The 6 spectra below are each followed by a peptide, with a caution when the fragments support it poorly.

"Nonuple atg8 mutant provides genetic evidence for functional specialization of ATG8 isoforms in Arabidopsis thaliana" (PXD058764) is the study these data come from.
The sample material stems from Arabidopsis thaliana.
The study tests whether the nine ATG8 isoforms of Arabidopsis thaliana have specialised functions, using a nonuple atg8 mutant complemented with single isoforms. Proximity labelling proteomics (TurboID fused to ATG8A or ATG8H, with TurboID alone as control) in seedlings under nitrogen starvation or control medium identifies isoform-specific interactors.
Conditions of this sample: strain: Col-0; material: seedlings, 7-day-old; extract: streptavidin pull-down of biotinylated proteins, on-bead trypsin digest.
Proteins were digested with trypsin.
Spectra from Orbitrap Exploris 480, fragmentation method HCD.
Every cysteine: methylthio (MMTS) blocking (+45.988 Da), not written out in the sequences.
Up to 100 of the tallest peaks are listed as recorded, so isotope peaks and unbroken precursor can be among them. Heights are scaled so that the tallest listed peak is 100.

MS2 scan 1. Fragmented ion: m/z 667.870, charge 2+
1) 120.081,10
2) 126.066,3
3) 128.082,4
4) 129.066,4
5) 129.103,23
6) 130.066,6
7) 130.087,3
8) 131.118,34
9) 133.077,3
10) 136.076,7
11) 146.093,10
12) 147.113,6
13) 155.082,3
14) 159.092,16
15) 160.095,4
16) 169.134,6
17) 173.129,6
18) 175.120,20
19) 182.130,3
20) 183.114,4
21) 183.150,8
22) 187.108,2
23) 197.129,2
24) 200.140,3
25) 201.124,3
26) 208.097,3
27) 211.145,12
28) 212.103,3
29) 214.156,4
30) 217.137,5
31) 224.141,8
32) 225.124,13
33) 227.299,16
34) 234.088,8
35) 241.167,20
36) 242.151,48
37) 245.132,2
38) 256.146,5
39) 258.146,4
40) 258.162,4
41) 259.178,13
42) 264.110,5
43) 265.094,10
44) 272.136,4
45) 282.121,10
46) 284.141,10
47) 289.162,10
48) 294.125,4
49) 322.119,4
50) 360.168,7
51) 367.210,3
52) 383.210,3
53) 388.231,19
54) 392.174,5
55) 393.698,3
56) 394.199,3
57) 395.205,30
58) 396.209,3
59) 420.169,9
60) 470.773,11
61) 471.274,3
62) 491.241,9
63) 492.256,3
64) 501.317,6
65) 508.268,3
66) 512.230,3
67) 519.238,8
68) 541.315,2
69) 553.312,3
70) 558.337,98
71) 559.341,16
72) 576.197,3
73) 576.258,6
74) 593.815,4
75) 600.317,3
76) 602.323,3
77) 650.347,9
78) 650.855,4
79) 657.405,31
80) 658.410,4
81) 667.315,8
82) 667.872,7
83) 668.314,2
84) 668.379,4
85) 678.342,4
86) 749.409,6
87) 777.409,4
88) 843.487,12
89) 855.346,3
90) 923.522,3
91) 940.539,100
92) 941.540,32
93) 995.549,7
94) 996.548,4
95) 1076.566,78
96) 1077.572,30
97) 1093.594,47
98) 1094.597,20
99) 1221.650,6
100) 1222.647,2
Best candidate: LQH[Oxidation]PWVGIVNR [highly likely, 90%]
Annotated peaks:
y1+: 175.12
y2+: 289.16
y3+: 388.23
y4+: 501.32
y5+: 558.34
y6+: 657.41
y7+: 843.49
y8+: 940.54
y8++: 470.77
y9+: 1093.59
y10+: 1221.65
b2+: 242.15
b3+: 395.21
b4+: 492.26
b5+: 678.34
b6+: 777.41
y2-NH3+: 272.14
y5-NH3+: 541.32
y9-NH3+: 1076.57
b2-H2O+: 224.14
b2-NH3+: 225.12
a2+: 214.16
a3+: 367.21
a5+: 650.35
a6+: 749.41
parent++: 667.87
int PW-CO: 256.15
int QH[Oxidation]: 282.12
int PW: 284.14
int PWV: 383.21
int PWVGI: 553.31
imm W: 159.09
imm W iso1: 160.10
b3+ iso1: 396.21
y8++ iso1: 471.27
y5+ iso1: 559.34
y6+ iso1: 658.41
parent++ iso1: 668.38
y8+ iso1: 941.54
y9-NH3+ iso1: 1077.57
y9+ iso1: 1094.60
y10+ iso1: 1222.65

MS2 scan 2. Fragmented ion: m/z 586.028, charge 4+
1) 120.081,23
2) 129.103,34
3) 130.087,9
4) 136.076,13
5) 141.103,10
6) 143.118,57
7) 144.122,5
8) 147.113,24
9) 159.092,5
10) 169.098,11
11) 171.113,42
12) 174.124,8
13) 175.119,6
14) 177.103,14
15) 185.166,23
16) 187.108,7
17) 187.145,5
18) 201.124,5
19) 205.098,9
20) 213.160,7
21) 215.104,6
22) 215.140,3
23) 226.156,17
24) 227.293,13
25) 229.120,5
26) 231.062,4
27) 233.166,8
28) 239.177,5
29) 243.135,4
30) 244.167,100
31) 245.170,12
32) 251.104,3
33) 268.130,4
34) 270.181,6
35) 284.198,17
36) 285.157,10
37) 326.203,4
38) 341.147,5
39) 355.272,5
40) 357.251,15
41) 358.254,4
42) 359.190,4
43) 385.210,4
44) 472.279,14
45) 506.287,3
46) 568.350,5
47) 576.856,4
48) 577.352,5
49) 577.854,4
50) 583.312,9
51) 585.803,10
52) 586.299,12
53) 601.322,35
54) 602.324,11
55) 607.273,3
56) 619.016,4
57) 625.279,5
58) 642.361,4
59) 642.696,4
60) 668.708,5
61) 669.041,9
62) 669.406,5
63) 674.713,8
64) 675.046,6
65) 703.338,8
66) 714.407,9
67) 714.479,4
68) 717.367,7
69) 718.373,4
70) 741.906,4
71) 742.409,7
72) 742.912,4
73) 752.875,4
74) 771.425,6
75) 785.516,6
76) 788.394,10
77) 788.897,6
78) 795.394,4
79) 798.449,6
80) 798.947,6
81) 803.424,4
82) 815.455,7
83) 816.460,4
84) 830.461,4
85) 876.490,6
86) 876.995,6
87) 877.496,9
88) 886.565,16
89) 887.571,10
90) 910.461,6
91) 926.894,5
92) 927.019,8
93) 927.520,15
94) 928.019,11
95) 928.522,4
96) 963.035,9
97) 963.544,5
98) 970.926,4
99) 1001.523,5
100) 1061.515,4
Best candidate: LGLVDDEDTKTEGETIEDLPK, carrying an aluminium ion in place of three protons (+23.958 Da) at an undetermined site [highly likely, 90%]
Annotated peaks:
y1+: 147.11
y2+: 244.17
y3+: 357.25
y4+: 472.28
y5+: 601.32
y6+: 714.41
y7+: 815.46
y9+: 1001.52
y14++: 788.39
b2+: 171.11
b3+: 284.20
y1-H2O+: 129.10
y1-NH3+: 130.09
y2-H2O+: 226.16
y5-H2O+: 583.31
y17-H2O++: 970.93
a2+: 143.12
int LV-CO: 185.17
int TI-CO: 187.15
int DL-CO: 201.12
int LV: 213.16
int TI: 215.14
int DL: 229.12
int IE: 243.14
int GLV: 270.18
a2+ iso1: 144.12
y2+ iso1: 245.17
y3+ iso1: 358.25
y5+ iso1: 602.32
y14++ iso1: 788.90
y7+ iso1: 816.46

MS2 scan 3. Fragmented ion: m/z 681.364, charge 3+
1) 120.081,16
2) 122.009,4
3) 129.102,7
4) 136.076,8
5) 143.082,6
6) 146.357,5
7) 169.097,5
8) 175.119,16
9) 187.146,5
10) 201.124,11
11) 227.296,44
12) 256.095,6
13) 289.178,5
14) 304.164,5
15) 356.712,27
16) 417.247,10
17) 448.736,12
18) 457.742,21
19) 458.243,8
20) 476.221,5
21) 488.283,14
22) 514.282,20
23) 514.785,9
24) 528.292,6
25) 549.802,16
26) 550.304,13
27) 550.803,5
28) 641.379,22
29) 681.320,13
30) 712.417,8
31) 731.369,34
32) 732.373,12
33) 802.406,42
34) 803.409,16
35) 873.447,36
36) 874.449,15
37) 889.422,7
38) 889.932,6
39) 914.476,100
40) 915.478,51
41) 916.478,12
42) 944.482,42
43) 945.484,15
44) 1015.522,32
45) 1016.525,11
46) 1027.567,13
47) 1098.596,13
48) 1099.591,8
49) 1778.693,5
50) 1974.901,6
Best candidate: [Delta:H(2)C(2)]-RFPTLASDIAAAANEALER [more likely than not, 75%]
Annotated peaks:
y1+: 175.12
y2+: 304.16
y3+: 417.25
y4+: 488.28
y6+: 731.37
y7+: 802.41
y8+: 873.45
y9+: 944.48
y10+: 1015.52
b4+: 528.29
b5+: 641.38
b6+: 712.42
b6++: 356.71
b8+: 914.48
b8++: 457.74
b9+: 1027.57
b9++: 514.28
b10+: 1098.60
b10++: 549.80
b8-H2O++: 448.74
int AA: 143.08
imm F: 120.08
b8++ iso1: 458.24
b9++ iso1: 514.79
b10++ iso1: 550.30
b10++ iso2: 550.80
y6+ iso1: 732.37
y7+ iso1: 803.41
y8+ iso1: 874.45
b8+ iso1: 915.48
b8+ iso2: 916.48
y9+ iso1: 945.48
y10+ iso1: 1016.53
b10+ iso1: 1099.59

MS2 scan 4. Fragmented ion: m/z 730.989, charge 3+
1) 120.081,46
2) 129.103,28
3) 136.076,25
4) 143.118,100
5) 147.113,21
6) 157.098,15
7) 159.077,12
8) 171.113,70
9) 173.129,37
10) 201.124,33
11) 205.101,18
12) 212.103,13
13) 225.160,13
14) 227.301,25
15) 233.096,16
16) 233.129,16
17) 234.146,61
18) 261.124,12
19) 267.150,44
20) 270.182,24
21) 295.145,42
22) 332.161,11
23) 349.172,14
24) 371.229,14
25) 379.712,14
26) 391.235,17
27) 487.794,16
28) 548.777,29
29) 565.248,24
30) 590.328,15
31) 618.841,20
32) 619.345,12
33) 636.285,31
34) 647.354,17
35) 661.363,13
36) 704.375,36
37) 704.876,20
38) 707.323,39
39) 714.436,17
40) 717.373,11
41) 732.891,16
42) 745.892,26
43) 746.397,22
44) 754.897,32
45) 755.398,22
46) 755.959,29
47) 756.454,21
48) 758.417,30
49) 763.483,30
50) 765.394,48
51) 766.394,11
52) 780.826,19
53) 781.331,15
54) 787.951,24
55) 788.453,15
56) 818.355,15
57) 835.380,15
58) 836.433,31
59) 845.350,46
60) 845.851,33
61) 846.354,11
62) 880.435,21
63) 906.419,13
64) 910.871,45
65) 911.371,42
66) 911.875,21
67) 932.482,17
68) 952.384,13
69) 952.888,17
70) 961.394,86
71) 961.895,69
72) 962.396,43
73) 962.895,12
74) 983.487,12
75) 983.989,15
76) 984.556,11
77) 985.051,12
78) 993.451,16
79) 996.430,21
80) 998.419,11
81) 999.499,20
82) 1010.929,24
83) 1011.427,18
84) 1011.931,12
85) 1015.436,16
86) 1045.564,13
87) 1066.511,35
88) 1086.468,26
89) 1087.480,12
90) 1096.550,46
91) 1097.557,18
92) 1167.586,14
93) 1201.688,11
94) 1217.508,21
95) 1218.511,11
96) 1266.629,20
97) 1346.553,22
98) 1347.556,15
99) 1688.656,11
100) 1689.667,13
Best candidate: GLVTMEDVEMASAQAASEDSK with a sodium ion in place of a proton (+21.982 Da); the site is not settled [highly likely, 90%]
Annotated peaks:
y1+: 147.11
y2+: 234.15
y3+: 349.17
y5+: 565.25
y6+: 636.29
y7+: 707.32
y8+: 835.38
y9+: 906.42
y10+: 993.45
y13+: 1346.55
y15++: 780.83
y16++: 845.35
y17++: 910.87
y18++: 961.39
y19++: 1010.93
b2+: 171.11
b3+: 270.18
b4+: 371.23
b9+: 996.43
y1-H2O+: 129.10
y8-NH3+: 818.36
y18-H2O++: 952.38
y18-NH3++: 952.89
a2+: 143.12
y15++ iso1: 781.33
y16++ iso1: 845.85
y16++ iso2: 846.35
y17++ iso1: 911.37
y17++ iso2: 911.88
y18++ iso1: 961.90
y18++ iso2: 962.40
y18++ iso3: 962.90
y19++ iso1: 1011.43
y19++ iso2: 1011.93
y13+ iso1: 1347.56

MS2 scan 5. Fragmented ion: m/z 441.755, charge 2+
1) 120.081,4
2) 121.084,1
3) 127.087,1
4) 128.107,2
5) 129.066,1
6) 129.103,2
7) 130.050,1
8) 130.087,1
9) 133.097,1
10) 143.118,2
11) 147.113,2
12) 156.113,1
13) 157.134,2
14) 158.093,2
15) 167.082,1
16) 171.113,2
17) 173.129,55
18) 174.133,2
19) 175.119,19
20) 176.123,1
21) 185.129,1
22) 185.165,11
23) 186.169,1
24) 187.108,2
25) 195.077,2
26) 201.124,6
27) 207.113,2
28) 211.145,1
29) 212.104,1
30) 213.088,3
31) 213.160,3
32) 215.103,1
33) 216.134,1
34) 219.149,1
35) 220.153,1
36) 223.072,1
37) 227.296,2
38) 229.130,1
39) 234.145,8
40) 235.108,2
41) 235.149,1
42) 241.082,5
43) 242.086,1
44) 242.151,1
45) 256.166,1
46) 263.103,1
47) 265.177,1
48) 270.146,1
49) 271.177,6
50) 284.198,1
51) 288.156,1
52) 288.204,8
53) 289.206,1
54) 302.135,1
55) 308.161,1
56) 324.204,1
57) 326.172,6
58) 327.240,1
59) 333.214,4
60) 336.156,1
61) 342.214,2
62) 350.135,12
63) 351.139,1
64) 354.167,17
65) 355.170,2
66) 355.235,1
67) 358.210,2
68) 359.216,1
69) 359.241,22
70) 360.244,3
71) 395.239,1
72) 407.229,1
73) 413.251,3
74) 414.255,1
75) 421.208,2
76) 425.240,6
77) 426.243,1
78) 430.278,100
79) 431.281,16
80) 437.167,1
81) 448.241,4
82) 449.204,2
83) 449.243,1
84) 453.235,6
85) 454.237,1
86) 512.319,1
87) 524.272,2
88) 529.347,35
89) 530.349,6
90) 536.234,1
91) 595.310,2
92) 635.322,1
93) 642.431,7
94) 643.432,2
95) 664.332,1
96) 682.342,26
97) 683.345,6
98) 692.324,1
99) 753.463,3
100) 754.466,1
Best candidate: EE[Dehydrated]LVAAIR [about even, 50%]; E[Dehydrated]ELVAAIR [less likely, 35%]
Annotated peaks for the first candidate:
y1+: 175.12
y2+: 288.20
y3+: 359.24
y4+: 430.28
y5+: 529.35
y5++: 265.18
y6+: 642.43
y7+: 753.46
b2+: 241.08
b3+: 354.17
b4+: 453.24
b5+: 524.27
b6+: 595.31
y1-NH3+: 158.09
y2-NH3+: 271.18
y3-NH3+: 342.21
y4-NH3+: 413.25
y5-NH3+: 512.32
b2-H2O+: 223.07
b3-H2O+: 336.16
a2+: 213.09
a3+: 326.17
a4+: 425.24
int VA-CO: 143.12
int AI-CO: 157.13
int VA: 171.11
int AI: 185.13
int LV-CO: 185.17
int LV: 213.16
int VAA: 242.15
int AAI: 256.17
int LVA: 284.20
int LVAA: 355.24
y1+ iso1: 176.12
int LV-CO iso1: 186.17
b2+ iso1: 242.09
y2+ iso1: 289.21
b3+ iso1: 355.17
y3+ iso1: 360.24
y4-NH3+ iso1: 414.26
a4+ iso1: 426.24
y4+ iso1: 431.28
b4+ iso1: 454.24
y5+ iso1: 530.35
y6+ iso1: 643.43
y7+ iso1: 754.47

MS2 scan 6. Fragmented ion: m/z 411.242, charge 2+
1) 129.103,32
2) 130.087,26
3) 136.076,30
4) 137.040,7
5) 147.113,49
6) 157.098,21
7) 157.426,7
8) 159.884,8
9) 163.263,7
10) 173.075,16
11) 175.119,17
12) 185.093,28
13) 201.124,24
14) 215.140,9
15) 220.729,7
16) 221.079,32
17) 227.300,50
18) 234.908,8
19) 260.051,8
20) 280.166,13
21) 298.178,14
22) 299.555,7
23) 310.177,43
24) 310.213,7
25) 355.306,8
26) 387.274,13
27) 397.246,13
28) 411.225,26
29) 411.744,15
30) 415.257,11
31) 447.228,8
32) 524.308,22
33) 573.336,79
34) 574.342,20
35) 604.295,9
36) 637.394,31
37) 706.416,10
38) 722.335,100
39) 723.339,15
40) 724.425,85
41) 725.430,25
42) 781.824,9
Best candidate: PSLLTYK [almost certain, 99%]
Annotated peaks:
y1+: 147.11
y2+: 310.18
y4+: 524.31
y5+: 637.39
y6+: 724.43
b2+: 185.09
b3+: 298.18
y1-H2O+: 129.10
y1-NH3+: 130.09
y6-H2O+: 706.42
b3-H2O+: 280.17
a2+: 157.10
int SL: 201.12
int LT: 215.14
int SLLT: 415.26
imm Y: 136.08
y6+ iso1: 725.43